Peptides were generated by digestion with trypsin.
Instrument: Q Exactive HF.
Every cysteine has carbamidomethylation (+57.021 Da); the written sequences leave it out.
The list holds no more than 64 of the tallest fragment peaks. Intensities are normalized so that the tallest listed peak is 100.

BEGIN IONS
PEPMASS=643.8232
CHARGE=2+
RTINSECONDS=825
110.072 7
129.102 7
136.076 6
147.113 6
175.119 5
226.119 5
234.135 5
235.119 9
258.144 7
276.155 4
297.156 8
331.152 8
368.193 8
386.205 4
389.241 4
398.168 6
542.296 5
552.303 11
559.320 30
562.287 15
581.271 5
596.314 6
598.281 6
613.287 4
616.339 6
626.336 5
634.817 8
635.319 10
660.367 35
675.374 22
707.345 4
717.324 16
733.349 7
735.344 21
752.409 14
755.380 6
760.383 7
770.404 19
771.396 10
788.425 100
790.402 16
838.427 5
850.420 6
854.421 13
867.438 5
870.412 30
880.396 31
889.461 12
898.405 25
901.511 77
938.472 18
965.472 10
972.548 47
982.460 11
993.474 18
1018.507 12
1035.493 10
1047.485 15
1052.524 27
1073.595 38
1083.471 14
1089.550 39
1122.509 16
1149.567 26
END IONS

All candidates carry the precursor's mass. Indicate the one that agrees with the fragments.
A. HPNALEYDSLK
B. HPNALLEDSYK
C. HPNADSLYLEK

The answer is C, HPNADSLYLEK. Matching b and y ions: 6 for A, 6 for B and 12 for C.

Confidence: 0.99
Peak identities: b8-H2O+ at 880.396; a8+ at 870.412; y9+ at 1052.524; y10+ at 1149.567; b8+ at 898.405; b7+ at 735.344; y8+ at 938.472; b9-H2O+ at 993.474; b10-H2O+ at 1122.509; b7-H2O+ at 717.324; y6+ at 752.409; y4+ at 552.303; y9-NH3+ at 1035.493; p-NH3++ at 635.319; b2+ at 235.119; y6-NH3++ at 368.193; b3-H2O+ at 331.152; p-H2O++ at 634.817; imm(H) at 110.072; y1-H2O+ at 129.102; y2-H2O+ at 258.144; PNADSL internal at 598.281; y7-NH3+ at 850.420; imm(Y) at 136.076; y1+ at 147.113; PNAD internal at 398.168; y7+ at 867.438; y2+ at 276.155; y3+ at 389.241; a7+ at 707.345